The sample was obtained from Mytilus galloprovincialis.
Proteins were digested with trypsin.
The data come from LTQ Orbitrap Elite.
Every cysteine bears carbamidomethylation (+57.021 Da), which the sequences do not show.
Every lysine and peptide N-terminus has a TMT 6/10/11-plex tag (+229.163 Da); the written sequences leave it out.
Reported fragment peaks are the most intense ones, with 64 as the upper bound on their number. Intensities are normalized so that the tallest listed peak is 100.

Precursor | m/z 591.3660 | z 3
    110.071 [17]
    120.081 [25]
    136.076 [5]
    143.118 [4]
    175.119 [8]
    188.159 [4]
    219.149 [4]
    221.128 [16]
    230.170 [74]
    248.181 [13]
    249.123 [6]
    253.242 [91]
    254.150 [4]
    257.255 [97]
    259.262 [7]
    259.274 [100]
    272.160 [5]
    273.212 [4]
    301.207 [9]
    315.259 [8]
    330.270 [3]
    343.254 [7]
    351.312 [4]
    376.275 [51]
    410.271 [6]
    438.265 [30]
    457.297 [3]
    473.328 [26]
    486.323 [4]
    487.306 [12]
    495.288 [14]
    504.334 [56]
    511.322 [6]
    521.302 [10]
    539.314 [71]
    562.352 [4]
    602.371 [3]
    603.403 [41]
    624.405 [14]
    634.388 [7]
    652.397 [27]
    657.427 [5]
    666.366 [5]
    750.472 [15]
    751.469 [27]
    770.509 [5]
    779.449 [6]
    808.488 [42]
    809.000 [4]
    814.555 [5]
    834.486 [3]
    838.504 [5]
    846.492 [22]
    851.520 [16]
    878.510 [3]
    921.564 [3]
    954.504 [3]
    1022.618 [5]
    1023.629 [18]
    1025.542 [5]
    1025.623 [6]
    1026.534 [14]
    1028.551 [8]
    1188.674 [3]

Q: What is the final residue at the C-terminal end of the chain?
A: K, lysine.

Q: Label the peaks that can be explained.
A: [(376.275, "y1 +K"), (504.334, "y2 +Q"), (603.403, "y3 +V"), (750.472, "y4 +F"), (851.520, "y5 +T"), (301.207, "b1 +A"), (438.265, "b2 +H"), (539.314, "b3 +T"), (652.397, "b4 +I"), (751.469, "b5 +V"), (808.488, "b6 +G"), (921.564, "b7 +I"), (1022.618, "b8 +T"), (486.323, "y2-H2O"), (487.306, "y2-NH3"), (834.486, "y5-NH3"), (521.302, "b3-H2O"), (634.388, "b4-H2O"), (273.212, "a1"), (410.271, "a2"), (624.405, "a4"), (221.128, "int. TF-CO"), (249.123, "int. TF"), (254.150, "int. GIT-H2O"), (272.160, "int. GIT"), (110.071, "immonium H"), (120.081, "immonium F"), (230.170, "whole tag")]

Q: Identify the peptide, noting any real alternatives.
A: AHTIVGITFVQK
Match confidence: 99%

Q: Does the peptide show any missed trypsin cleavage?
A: None present.